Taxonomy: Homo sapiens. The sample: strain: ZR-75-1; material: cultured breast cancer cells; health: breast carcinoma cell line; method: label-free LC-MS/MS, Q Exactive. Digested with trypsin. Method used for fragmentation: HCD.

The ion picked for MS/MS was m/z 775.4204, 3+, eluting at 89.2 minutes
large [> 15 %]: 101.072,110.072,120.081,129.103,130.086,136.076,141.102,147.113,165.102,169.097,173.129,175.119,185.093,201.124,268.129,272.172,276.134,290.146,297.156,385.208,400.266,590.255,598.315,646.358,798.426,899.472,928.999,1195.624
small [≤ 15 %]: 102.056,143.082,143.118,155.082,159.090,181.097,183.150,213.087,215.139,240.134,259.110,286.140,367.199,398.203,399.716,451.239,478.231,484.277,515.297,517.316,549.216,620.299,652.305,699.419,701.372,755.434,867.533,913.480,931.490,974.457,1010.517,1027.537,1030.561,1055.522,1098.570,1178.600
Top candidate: FQKIEPSTVVPAQTPWDKPR
Est. probability: 0.99
PTMs: none | Elemental formula: C107H166N28O30 | Theoretical neutral mass: 2323.2325 Da | Mass error: +3.0 ppm | Matched intensity: 64% | Backbone bonds with an ion: 15 of 19 | From protein: Presequence protease, mitochondrial (PITRM1, Q5JRX3) | Protein positions: 288-307 | Protein's organism: Homo sapiens | Order not shown by the fragments: F1-Q2, K3-I4, P6-T8
Peak identities:
101.072,immonium Q
102.056,immonium E
120.081,immonium F
141.102,internal PA-CO
159.090,immonium W
169.097,internal PA
173.129,internal TV-CO
175.119,y1+
185.093,internal PS
201.124,internal TV
259.110,b2-NH3+
268.129,internal PST-H2O
272.172,y2+
276.134,b2+
286.140,internal PST
297.156,internal PAQ
385.208,internal PSTV
398.203,internal PAQT
399.716,y6++
400.266,y3+
484.277,internal PSTVV
515.297,y4+
517.316,b4+
598.315,y10++
646.358,b5+
701.372,y5+
798.426,y6+
899.472,y7+
913.480,b8-H2O+
931.490,b8+
1010.517,y8-NH3+
1027.537,y8+
1030.561,b9+
1098.570,y9+
1178.600,y10-NH3+
1195.624,y10+